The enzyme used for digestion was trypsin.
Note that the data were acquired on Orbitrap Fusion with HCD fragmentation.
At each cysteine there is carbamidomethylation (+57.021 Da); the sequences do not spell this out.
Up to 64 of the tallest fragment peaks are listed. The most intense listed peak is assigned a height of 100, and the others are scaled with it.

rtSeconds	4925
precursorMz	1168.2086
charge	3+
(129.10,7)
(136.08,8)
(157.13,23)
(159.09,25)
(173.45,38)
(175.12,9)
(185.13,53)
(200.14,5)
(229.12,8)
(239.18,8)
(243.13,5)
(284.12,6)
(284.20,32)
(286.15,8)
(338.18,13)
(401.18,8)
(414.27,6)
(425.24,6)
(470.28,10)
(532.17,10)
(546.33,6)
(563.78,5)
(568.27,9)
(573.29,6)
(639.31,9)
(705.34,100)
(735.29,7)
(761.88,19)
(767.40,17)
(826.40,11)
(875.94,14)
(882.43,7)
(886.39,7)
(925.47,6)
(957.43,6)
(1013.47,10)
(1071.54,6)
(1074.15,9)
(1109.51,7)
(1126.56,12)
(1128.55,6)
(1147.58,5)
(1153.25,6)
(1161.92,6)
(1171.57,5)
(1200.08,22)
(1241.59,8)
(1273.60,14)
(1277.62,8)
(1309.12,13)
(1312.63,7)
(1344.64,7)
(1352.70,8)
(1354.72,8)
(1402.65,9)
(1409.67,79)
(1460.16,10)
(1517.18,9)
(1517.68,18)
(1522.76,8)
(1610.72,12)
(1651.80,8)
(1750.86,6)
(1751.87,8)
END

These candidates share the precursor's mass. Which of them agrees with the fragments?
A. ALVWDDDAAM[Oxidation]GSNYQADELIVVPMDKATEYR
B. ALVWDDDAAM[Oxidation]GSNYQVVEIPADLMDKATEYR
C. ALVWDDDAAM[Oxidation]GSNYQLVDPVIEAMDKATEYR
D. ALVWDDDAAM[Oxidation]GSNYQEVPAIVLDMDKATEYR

ALVWDDDAAM[Oxidation]GSNYQVVEIPADLMDKATEYR, labeled B.

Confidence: confident
Fragment ions: 136.08 = imm. Y, 157.13 = a2, 159.09 = imm. W, 175.12 = y1, 185.13 = b2, 200.14 = int KA, 229.12 = int VE, 243.13 = int EI, 284.12 = int PAD, 284.20 = b3, 286.15 = int VW, 338.18 = y2, 401.18 = int VWD, 470.28 = b4, 532.17 = int WDDD, 563.78 = y9^2, 568.27 = y4, 639.31 = y5, 705.34 = y12^2, 761.88 = y13^2, 767.40 = y6, 826.40 = y14^2, 875.94 = y15^2, 882.43 = y7, 886.39 = b8, 925.47 = y16^2, 957.43 = b9, 1013.47 = y8, 1126.56 = y9, 1171.57 = y20^2, 1200.08 = y21^2, 1241.59 = y10, 1273.60 = y22^2, 1309.12 = y23^2, 1312.63 = y11, 1344.64 = y24^2, 1409.67 = y12, 1517.18 = y27^2, 1517.68 = y27^2 13C, 1522.76 = y13, 1651.80 = y14, 1750.86 = y15, 1751.87 = y15 13C